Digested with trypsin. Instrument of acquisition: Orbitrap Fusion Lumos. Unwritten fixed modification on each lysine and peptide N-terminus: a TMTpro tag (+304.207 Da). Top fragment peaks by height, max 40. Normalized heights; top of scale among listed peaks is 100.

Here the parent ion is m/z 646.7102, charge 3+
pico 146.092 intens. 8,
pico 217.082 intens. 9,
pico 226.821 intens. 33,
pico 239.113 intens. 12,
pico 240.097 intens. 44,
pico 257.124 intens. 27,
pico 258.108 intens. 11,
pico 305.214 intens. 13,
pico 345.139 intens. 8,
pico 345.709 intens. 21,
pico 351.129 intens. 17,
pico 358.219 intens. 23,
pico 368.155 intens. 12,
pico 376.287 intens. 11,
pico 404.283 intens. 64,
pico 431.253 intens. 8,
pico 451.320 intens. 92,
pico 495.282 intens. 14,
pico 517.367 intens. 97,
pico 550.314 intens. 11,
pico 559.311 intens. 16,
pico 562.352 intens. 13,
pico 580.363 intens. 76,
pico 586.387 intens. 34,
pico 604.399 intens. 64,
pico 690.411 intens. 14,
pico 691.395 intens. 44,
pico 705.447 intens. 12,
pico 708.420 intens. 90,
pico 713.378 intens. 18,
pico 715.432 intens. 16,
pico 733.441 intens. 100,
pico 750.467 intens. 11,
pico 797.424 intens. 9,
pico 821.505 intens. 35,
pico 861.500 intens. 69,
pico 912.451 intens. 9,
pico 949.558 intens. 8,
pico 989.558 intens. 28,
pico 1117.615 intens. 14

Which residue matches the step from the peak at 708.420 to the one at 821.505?
The difference is 113.085, which corresponds to leucine or isoleucine (L/I), residue mass 113.084.

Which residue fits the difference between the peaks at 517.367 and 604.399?
The gap comes to 87.032. The residue that fits is serine (S), residue mass 87.032.

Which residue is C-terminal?
The residue is lysine (K).

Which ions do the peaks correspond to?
[(451.320, "y1"), (580.363, "y2"), (708.420, "y3"), (821.505, "y4"), (949.558, "y5"), (404.283, "b1"), (517.367, "b2"), (604.399, "b3"), (733.441, "b4"), (861.500, "b5"), (989.558, "b6"), (1117.615, "b7"), (562.352, "y2-H2O"), (690.411, "y3-H2O"), (691.395, "y3-NH3"), (345.709, "y3-H2O 2+"), (586.387, "b3-H2O"), (715.432, "b4-H2O"), (376.287, "a1"), (705.447, "a4"), (217.082, "int(SE)"), (240.097, "int(EQ-H2O)"), (257.124, "int(QQ)"), (258.108, "int(EQ)"), (345.139, "int(SEQ)"), (305.214, "tag ion")]

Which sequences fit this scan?
VISEQQQIQEK, 99%
Probable second peptide in the scan: TSGYVTLDGHEVVTR/3 at m/z 646.68, with b3 550.314, b4 713.378, y7 797.424, y8 912.451